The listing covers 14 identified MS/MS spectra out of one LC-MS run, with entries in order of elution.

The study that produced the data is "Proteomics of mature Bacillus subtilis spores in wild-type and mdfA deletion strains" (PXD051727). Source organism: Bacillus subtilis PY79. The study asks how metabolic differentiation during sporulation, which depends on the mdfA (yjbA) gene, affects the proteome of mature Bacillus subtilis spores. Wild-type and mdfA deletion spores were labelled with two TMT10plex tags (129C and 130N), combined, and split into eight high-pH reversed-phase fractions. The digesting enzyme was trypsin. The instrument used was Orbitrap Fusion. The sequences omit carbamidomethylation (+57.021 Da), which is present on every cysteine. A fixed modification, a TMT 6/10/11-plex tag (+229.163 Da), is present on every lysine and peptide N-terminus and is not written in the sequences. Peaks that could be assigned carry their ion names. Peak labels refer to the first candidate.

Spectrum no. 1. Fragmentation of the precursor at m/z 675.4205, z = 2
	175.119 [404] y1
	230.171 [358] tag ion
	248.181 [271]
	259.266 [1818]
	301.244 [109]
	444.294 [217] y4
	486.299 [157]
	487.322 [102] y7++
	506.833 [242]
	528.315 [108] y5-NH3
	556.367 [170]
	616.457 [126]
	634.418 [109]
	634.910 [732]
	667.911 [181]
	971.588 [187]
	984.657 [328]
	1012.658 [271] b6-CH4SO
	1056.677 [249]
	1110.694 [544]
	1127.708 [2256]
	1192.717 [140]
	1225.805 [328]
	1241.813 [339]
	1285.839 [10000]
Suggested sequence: M(ox)KATGIVR [0.90]
Elemental formula: C53[13C]8H110N14[15N]2O15S
Theoretical neutral mass: 1348.8266 Da
Precursor mass error: -0.1 ppm
Share of listed intensity explained: 7%
Observed mass: 1348.826 Da

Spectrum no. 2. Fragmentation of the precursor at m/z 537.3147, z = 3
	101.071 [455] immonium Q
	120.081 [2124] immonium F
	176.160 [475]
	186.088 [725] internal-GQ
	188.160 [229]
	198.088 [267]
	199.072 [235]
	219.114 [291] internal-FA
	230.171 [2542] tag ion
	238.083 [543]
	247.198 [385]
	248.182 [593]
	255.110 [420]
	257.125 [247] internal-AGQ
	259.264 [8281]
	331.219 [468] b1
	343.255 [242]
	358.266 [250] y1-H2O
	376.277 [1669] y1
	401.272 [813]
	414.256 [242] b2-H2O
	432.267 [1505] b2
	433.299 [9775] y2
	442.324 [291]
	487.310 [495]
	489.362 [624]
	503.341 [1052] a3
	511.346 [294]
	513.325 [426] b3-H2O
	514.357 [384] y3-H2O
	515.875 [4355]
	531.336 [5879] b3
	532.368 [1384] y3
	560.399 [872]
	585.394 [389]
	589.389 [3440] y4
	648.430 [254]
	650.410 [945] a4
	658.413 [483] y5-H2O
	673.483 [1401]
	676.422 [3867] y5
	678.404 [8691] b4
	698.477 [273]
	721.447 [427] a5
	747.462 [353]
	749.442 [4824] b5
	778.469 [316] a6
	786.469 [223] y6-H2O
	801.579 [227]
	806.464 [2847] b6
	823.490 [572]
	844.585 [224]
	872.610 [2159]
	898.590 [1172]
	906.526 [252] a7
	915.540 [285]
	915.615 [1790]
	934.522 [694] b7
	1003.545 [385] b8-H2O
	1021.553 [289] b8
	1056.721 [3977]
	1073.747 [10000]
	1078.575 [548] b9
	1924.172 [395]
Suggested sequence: TTVFAGQSGVGK [0.99]
Elemental formula: C66[13C]8H122N16[15N]2O21
Theoretical neutral mass: 1608.9241 Da
Precursor mass error: -1.1 ppm
Share of listed intensity explained: 57%
Observed mass: 1608.922 Da

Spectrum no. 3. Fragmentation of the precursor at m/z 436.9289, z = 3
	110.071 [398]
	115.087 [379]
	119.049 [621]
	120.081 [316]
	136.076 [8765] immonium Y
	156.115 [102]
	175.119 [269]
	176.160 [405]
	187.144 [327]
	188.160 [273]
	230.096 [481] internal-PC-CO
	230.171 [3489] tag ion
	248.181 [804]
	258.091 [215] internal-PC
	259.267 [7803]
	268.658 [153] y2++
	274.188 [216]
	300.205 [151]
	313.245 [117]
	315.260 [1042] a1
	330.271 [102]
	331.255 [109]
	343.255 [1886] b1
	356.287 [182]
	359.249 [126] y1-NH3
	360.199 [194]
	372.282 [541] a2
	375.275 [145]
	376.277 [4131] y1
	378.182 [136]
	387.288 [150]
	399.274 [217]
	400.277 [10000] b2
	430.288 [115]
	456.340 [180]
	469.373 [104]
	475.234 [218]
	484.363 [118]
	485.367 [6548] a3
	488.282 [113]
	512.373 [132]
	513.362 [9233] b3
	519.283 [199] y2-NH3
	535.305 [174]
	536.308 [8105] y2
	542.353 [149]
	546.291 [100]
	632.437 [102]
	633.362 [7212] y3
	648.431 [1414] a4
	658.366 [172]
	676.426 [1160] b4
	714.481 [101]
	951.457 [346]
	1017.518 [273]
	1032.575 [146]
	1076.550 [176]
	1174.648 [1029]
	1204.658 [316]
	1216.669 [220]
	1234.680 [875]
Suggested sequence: LGLYPCK [0.99]
Elemental formula: C55[13C]8H103N11[15N]2O14S
Theoretical neutral mass: 1307.7677 Da
Precursor mass error: -2.2 ppm
Share of listed intensity explained: 78%
Observed mass: 1307.765 Da

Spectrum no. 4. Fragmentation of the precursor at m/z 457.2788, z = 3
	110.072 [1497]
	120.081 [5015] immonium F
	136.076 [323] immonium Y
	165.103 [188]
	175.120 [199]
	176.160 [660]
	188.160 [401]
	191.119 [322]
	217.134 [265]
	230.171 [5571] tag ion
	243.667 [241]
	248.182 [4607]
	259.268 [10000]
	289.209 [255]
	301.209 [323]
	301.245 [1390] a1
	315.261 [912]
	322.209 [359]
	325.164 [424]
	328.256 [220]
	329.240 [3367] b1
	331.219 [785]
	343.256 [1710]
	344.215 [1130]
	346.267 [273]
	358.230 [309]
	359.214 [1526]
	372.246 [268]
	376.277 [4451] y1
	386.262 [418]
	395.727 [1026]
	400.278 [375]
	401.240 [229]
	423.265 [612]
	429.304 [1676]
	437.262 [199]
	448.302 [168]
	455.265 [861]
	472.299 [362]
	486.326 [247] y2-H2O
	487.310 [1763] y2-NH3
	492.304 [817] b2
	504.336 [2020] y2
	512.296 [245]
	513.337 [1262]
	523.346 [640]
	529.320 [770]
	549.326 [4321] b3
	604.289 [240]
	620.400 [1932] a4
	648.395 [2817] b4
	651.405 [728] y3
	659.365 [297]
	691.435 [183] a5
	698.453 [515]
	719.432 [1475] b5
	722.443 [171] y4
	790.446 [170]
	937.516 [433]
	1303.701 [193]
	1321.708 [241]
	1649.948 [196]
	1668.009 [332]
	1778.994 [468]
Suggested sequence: VYGVAFQK [0.99]
Elemental formula: C60[13C]8H106N12[15N]2O15
Theoretical neutral mass: 1368.8171 Da
Precursor mass error: -1.9 ppm
Share of listed intensity explained: 49%
Observed mass: 1368.815 Da

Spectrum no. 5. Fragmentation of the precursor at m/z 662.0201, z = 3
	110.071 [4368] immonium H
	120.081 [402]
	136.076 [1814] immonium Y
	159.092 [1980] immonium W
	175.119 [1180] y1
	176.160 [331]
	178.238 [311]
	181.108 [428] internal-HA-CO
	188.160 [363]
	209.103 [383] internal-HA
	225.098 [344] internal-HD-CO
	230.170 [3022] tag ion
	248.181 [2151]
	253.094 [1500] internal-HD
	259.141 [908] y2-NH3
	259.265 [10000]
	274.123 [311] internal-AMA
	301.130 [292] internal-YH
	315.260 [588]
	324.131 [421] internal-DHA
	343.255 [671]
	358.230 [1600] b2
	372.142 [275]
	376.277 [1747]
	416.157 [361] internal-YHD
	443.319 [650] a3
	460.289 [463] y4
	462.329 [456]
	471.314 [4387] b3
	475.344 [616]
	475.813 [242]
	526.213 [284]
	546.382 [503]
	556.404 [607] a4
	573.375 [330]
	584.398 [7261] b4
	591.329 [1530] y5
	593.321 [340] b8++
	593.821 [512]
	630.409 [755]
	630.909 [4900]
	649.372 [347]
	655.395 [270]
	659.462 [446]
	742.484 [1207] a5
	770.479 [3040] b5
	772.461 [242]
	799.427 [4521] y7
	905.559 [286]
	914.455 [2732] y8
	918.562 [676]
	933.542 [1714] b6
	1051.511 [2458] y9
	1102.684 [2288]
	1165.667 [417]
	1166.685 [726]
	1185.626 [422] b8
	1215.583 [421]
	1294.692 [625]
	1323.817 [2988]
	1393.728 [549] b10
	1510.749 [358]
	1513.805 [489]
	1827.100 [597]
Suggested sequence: GAILWYHDHAMALTR [0.99]
Elemental formula: C88[13C]4H139N24[15N]O22S
Theoretical neutral mass: 1983.0352 Da
Precursor mass error: +1.7 ppm
Share of listed intensity explained: 58%
Observed mass: 1983.038 Da

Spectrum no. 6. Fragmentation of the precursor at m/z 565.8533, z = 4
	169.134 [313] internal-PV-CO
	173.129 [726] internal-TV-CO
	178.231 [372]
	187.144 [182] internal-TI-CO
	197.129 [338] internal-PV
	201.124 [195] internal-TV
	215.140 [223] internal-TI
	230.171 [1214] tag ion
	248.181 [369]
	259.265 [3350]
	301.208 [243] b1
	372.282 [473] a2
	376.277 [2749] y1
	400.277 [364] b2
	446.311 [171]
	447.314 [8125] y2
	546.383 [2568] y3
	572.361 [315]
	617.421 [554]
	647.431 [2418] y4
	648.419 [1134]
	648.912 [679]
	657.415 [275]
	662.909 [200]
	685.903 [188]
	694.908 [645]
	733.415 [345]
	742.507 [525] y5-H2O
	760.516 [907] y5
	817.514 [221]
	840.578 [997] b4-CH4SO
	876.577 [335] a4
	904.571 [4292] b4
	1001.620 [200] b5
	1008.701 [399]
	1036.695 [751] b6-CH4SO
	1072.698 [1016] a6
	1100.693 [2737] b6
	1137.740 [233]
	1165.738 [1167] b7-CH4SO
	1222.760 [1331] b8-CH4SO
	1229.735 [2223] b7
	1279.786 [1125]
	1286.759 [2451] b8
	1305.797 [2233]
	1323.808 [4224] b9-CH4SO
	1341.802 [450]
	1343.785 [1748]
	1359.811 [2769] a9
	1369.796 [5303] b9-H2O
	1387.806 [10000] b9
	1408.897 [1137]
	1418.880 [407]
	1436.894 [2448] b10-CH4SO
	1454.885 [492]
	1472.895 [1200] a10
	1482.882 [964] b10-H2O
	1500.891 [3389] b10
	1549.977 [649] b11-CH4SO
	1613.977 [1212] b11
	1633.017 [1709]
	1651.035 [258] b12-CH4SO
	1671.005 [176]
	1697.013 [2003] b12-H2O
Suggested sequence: AVM(ox)KPVEGTILTVAK [0.99]
Elemental formula: C94[13C]12H185N20[15N]3O27S
Theoretical neutral mass: 2259.3845 Da
Precursor mass error: -0.2 ppm
Share of listed intensity explained: 80%
Observed mass: 2259.384 Da

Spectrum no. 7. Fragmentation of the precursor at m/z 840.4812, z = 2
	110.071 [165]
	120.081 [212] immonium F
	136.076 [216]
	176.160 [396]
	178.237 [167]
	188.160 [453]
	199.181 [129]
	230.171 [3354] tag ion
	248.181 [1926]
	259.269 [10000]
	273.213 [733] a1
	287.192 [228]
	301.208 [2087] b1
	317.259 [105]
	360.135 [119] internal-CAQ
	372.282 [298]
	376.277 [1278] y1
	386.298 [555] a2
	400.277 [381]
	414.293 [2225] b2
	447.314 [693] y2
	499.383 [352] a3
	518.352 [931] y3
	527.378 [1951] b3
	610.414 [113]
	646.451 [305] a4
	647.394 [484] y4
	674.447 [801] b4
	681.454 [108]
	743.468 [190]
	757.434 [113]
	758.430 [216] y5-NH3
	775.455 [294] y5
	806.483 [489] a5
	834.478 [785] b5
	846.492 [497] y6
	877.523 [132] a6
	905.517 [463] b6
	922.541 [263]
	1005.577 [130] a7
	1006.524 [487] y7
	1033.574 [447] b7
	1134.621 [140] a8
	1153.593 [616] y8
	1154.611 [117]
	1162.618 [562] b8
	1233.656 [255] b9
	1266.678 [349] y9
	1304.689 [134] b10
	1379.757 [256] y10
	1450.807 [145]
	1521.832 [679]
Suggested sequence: ALLFCAQEAAK [0.99]
Elemental formula: C70[13C]8H128N16[15N]2O20S
Theoretical neutral mass: 1678.9482 Da
Precursor mass error: -0.2 ppm
Share of listed intensity explained: 58%
Observed mass: 1678.948 Da

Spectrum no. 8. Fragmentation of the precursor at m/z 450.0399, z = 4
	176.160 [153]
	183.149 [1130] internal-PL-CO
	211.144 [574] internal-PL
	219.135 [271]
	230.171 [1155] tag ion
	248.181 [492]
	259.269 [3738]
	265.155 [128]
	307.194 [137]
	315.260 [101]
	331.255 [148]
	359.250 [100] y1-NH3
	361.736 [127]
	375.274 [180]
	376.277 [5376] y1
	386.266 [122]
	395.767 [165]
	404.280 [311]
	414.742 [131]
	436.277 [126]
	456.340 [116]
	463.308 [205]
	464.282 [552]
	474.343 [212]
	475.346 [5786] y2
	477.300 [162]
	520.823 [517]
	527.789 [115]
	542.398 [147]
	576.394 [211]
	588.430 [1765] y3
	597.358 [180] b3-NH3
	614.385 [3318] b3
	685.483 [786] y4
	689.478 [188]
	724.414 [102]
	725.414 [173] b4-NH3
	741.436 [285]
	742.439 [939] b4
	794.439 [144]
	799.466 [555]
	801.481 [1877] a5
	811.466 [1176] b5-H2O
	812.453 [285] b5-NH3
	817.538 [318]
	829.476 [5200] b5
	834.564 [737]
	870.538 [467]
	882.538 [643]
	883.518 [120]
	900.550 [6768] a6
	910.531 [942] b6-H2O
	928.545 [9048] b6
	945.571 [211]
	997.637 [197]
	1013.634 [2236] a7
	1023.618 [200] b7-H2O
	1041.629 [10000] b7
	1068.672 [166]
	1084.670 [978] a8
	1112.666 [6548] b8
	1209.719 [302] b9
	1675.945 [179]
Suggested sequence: RIDQSVLAPLVK [0.99]
Elemental formula: C76[13C]8H147N19[15N]2O21
Theoretical neutral mass: 1796.1289 Da
Precursor mass error: +0.9 ppm
Share of listed intensity explained: 84%
Observed mass: 1796.130 Da

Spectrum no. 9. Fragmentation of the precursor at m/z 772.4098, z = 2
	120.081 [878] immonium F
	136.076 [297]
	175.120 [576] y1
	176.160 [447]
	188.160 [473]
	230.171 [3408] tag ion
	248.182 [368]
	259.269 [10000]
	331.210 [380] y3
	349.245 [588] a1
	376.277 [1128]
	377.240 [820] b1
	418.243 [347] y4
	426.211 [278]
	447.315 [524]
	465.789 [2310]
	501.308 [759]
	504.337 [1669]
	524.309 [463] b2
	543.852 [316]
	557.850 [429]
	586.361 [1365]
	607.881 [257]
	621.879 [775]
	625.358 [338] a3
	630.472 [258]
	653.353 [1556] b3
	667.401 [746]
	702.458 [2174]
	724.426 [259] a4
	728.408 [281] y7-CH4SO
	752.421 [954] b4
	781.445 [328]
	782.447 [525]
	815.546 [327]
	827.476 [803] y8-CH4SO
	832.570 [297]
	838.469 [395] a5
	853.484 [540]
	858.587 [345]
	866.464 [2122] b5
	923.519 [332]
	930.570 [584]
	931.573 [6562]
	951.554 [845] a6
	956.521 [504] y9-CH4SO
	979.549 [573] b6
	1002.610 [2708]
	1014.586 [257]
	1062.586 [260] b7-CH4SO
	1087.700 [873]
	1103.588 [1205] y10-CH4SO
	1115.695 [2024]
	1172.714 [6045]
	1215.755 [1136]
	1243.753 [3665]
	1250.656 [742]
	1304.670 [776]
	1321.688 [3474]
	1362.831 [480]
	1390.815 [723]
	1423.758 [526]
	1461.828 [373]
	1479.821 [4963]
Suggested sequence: FFEVNIM(ox)SGVR [0.90]
Elemental formula: C67[13C]4H111N16[15N]O19S
Theoretical neutral mass: 1542.8067 Da
Precursor mass error: -1.1 ppm
Share of listed intensity explained: 22%
Observed mass: 1542.805 Da
Apparently also in the isolation window: KDIDALGAFAANYGAK (3+), giving y1 376.277, y2 447.315, y3 504.337, y4 667.401, b2 702.458, y5 781.445, b3 815.546, y7 923.519, b4 930.570

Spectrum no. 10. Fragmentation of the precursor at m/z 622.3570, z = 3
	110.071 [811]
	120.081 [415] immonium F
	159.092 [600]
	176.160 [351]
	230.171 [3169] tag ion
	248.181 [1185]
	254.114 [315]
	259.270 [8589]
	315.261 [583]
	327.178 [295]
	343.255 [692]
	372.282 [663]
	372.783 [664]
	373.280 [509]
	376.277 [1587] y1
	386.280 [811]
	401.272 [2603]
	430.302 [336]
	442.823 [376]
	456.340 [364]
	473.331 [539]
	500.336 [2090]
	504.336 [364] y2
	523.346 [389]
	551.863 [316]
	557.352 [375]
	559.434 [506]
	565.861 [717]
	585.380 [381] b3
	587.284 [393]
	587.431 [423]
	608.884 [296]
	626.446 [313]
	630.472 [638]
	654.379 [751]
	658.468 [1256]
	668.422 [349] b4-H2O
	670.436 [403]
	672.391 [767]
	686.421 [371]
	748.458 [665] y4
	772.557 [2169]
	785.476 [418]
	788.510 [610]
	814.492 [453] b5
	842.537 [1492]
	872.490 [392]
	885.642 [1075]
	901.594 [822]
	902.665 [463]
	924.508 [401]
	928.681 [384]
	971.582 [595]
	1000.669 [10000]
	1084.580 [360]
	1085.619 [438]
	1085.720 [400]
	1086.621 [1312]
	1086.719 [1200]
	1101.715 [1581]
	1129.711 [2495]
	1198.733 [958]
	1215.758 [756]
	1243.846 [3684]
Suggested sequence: ELLTQVGM(ox)PFQK [0.90]
Elemental formula: C79[13C]8H143N17[15N]2O23S
Theoretical neutral mass: 1864.0534 Da
Precursor mass error: -2.3 ppm
Share of listed intensity explained: 11%
Observed mass: 1864.049 Da

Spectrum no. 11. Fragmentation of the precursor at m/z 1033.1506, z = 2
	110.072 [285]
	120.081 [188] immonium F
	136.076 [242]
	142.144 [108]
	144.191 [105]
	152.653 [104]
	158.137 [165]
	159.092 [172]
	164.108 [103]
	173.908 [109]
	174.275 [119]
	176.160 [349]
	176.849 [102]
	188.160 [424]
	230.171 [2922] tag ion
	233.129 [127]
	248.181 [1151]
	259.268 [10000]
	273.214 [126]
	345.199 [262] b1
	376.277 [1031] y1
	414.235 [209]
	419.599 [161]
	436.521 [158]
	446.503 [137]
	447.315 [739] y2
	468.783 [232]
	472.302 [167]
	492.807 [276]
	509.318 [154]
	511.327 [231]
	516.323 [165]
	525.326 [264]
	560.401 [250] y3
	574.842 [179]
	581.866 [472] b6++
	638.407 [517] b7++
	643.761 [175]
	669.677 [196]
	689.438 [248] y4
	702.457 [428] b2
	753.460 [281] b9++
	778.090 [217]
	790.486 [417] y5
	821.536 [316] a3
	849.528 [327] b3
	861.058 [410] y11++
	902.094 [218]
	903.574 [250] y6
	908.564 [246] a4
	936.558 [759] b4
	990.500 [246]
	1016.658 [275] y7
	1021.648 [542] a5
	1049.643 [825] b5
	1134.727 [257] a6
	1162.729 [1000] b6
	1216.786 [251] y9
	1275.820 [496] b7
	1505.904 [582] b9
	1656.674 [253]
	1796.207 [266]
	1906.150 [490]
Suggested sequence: DKFSLLLTEIAK [0.99]
Elemental formula: C88[13C]12H168N17[15N]3O25
Theoretical neutral mass: 2064.2803 Da
Precursor mass error: +3.1 ppm
Share of listed intensity explained: 44%
Observed mass: 2064.287 Da

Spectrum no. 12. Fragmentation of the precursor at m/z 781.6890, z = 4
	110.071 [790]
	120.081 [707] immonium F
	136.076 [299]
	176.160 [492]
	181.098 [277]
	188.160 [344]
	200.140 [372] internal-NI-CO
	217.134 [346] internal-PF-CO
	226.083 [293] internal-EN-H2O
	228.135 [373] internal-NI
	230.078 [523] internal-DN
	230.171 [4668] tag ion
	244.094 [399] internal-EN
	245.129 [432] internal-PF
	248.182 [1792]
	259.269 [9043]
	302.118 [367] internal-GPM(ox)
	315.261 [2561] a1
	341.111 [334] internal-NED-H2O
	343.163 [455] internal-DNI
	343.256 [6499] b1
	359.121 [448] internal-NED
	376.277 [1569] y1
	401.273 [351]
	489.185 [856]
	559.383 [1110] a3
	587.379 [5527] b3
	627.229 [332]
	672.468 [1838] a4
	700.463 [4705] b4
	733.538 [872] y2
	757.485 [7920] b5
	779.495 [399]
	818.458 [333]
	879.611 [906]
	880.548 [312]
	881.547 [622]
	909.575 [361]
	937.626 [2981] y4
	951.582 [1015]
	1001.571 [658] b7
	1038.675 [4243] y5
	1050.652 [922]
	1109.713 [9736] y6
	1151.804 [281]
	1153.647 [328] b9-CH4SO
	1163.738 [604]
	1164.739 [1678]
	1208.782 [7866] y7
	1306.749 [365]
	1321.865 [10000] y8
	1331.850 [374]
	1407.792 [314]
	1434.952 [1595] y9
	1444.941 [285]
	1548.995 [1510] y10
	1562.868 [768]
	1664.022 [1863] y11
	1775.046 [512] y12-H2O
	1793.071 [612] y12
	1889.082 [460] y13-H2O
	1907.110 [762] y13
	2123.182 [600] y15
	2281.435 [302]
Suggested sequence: IPFIGPM(ox)SENEDNILVATGFKK [0.99]
Elemental formula: C134[13C]12H234N29[15N]3O40S
Theoretical neutral mass: 3122.7294 Da
Precursor mass error: -0.8 ppm
Share of listed intensity explained: 78%
Observed mass: 3122.727 Da

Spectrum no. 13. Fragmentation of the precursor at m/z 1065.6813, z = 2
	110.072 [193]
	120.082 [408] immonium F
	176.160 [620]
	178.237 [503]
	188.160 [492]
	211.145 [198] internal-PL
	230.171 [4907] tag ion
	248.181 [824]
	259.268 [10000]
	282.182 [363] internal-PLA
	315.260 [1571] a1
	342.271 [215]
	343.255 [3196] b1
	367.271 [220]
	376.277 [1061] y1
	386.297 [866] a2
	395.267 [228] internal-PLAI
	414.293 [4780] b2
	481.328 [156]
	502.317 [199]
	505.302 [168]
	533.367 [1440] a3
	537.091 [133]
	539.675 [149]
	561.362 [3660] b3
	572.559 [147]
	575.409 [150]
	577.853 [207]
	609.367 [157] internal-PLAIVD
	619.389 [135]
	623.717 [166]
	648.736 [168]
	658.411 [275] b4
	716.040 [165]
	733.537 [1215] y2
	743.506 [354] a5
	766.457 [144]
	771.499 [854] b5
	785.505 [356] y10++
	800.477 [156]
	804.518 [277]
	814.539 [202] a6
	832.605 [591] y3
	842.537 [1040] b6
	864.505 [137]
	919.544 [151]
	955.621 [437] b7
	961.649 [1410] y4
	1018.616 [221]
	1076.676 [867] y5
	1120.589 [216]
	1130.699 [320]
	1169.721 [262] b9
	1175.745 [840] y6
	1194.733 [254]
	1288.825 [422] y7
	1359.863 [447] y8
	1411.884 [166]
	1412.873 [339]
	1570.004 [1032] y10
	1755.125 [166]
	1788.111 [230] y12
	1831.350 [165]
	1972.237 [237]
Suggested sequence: LAFPLAIVDEVKK [0.99]
Elemental formula: C93[13C]12H175N18[15N]3O24
Theoretical neutral mass: 2129.3432 Da
Precursor mass error: +2.3 ppm
Share of listed intensity explained: 65%
Observed mass: 2129.348 Da

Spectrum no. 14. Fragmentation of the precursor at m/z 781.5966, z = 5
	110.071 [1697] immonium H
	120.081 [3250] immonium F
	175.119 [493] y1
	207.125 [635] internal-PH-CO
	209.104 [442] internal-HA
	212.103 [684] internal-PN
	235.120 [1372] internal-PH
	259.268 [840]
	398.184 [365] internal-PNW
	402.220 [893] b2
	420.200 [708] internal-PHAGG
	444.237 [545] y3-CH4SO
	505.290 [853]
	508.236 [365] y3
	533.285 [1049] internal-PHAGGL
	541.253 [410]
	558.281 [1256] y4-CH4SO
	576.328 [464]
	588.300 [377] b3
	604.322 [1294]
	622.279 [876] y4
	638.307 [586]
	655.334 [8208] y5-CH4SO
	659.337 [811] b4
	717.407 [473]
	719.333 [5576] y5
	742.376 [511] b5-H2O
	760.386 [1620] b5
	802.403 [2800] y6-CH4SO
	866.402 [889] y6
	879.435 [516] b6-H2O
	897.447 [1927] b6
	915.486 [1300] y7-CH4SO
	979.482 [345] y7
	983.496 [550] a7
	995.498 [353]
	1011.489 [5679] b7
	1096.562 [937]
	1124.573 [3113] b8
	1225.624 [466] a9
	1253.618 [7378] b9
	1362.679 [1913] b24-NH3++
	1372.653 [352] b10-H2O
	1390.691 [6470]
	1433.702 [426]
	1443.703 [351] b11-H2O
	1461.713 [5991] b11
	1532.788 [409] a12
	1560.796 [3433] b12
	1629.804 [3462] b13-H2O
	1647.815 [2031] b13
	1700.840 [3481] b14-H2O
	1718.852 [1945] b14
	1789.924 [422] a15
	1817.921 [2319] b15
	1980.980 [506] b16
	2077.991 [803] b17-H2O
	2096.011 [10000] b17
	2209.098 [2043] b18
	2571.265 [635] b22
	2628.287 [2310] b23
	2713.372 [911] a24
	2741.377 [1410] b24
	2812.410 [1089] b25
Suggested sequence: GDWATHNIEHAVSAVYDIPHAGGLAILFPNWM(ox)R [0.99]
Elemental formula: C176[13C]4H264N47[15N]O48S
Theoretical neutral mass: 3902.9518 Da
Precursor mass error: -1.3 ppm
Share of listed intensity explained: 89%
Observed mass: 3902.947 Da